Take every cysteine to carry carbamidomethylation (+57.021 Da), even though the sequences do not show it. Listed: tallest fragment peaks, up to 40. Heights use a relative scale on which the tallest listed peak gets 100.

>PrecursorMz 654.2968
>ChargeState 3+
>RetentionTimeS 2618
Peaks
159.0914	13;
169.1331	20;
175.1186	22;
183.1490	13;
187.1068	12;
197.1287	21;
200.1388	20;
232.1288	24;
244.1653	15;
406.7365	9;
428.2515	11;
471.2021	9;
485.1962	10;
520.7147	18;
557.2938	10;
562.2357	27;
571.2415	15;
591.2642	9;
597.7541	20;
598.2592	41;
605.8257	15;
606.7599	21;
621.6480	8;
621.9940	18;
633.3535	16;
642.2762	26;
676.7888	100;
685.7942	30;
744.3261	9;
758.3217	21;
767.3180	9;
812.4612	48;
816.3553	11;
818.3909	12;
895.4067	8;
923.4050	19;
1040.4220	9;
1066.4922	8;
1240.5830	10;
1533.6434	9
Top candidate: DRDN[+0.9840]HCGLATAASYPVVN
Assignment confidence: more likely than not
Next best: none close
Assigned peaks: 169.1331 is int. PV-CO, 197.1287 is int. PV, 232.1288 is y2, 428.2515 is y4, 485.1962 is b8^2+, 520.7147 is b9^2+, 562.2357 is b10-H2O^2+, 571.2415 is b10^2+, 597.7541 is b11-H2O^2+, 606.7599 is b11^2+, 642.2762 is b12^2+, 676.7888 is b13-H2O^2+, 685.7942 is b13^2+, 758.3217 is b14-H2O^2+, 767.3180 is b14^2+, 1040.4220 is b9, 1533.6434 is b14

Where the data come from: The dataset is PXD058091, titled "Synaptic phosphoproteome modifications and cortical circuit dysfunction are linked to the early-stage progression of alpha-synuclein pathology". Sample species: Mus musculus. Conditions of this sample: strain: C57; material: sensorimotor cortex homogenate; treatment: alpha-synuclein preformed fibrils; time: 3 months post-injection; extract: phosphopeptide enrichment (PolyMAC). The peptides come from proteins digested with trypsin. Instrument = Orbitrap Fusion Lumos; fragmentation = HCD.